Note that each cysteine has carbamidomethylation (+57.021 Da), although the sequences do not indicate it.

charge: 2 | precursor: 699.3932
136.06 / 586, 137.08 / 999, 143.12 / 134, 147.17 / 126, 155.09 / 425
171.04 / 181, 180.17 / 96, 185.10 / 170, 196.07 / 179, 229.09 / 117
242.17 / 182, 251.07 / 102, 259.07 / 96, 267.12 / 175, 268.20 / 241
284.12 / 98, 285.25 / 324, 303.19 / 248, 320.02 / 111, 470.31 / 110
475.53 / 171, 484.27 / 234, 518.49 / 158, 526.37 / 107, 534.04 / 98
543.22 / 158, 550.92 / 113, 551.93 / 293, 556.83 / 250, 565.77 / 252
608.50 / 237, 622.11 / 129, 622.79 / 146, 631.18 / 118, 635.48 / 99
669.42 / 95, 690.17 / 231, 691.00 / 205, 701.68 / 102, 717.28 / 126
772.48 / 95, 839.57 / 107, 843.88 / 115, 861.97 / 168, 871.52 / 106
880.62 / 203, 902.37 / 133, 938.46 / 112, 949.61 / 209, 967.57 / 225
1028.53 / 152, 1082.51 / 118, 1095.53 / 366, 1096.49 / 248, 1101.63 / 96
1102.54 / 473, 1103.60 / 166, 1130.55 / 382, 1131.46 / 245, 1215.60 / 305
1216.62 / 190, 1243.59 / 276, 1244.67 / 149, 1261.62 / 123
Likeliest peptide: K[Label:13C(6)15N(2)]R[Label:13C(6)15N(4)]PPGYYSYLK[Label:13C(6)15N(2)], 99%
Chemical formula: C48[13C]18H98N8[15N]8O16
Calculated monoisotopic mass: 1396.7713 Da
Share of listed intensity explained: 46%
Source protein: Ubiquitin carboxyl-terminal hydrolase 10 (USP10, Q14694)
Species: Homo sapiens
Measured neutral mass: 1396.772 Da
Interpreted peaks: immonium Y = 136.06, y1-H2O = 137.08, y1 = 155.09, y2 = 268.20, b2-H2O = 285.25, b2 = 303.19, a5 = 526.37, b6 = 717.28, b8 = 967.57, y9 = 1095.53, y9 13C = 1096.49, a9 = 1102.54, b9 = 1130.55, b9 13C = 1131.46, a10 = 1215.60, b10 = 1243.59, b10 13C = 1244.67, y10 = 1261.62

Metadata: Source organism: Homo sapiens. The measurements were made on Orbitrap Fusion. The fragment scans are low resolution (about ±0.5 m/z).